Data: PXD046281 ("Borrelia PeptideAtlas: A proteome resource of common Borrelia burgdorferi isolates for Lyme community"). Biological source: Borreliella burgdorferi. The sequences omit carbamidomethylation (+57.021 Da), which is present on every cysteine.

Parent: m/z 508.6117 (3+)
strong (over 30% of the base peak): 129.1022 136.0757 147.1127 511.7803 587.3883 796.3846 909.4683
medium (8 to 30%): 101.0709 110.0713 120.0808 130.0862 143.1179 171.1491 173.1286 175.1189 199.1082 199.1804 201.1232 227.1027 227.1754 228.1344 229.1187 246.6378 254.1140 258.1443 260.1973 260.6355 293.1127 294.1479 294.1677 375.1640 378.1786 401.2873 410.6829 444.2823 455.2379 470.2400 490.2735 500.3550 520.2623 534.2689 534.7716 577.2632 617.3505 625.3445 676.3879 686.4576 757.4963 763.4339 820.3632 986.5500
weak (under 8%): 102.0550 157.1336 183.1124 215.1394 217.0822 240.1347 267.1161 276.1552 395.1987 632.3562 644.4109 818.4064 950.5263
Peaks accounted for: none made
Best candidate: unknown
Neutral mass: 1522.813 Da